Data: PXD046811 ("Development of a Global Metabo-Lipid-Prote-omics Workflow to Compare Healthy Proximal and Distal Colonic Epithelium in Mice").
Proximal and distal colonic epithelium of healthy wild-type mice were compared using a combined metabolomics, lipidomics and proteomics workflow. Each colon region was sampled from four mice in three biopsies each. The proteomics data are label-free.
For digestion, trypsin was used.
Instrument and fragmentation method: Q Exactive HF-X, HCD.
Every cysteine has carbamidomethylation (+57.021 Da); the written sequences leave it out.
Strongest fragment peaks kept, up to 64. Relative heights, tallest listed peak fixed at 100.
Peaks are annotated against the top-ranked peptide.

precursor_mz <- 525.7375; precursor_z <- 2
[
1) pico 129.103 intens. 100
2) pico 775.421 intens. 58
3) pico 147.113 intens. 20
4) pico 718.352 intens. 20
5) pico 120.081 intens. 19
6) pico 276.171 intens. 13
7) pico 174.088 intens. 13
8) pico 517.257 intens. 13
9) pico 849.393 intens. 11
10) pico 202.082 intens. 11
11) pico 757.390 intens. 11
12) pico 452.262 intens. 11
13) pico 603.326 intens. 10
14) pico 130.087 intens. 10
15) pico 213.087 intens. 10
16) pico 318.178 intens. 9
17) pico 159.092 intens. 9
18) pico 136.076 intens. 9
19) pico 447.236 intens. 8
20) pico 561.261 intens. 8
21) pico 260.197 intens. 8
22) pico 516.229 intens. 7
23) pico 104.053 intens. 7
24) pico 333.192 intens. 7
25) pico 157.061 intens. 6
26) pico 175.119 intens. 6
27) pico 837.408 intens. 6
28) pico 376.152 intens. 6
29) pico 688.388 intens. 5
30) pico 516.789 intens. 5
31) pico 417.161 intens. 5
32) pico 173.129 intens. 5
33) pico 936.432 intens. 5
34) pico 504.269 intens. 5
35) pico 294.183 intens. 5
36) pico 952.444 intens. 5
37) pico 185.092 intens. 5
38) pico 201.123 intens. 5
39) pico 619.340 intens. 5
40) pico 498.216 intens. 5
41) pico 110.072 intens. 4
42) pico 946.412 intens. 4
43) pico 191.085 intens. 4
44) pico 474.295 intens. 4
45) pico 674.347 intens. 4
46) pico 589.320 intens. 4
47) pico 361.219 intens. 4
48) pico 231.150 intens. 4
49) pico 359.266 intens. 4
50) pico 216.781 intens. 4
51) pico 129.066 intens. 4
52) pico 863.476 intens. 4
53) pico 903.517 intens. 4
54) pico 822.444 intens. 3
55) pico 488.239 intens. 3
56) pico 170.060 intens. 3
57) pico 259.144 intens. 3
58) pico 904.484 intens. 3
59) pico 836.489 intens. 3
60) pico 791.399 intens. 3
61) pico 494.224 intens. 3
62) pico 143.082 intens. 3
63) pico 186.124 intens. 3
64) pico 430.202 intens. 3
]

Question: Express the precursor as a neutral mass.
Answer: 1049.460 Da, i.e. (m/z − 1.00728) × 2.

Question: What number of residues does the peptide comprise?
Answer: 9 residues.

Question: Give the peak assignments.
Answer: y1 +K 147.11 | y2 +W 333.19 | y3 +N 447.24 | y5 +GV 603.33 | y6 +D 718.35 | y7 +M 849.39 | y8 +S 936.43 | b2 +NS 202.08 | y1-H2O 129.10 | y1-NH3 130.09 | a2 174.09 | immonium M 104.05 | immonium W 159.09

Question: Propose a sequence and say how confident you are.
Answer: NSMDGVNWK (confidence 99%)

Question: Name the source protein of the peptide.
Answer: H-2 class II histocompatibility antigen gamma chain (Cd74, P04441), residues 153 to 161.

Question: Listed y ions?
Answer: y1, y2, y3, y5, y6, y7 and y8.

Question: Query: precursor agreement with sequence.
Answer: Against the calculated m/z of 525.7373, the error is +0.4 ppm.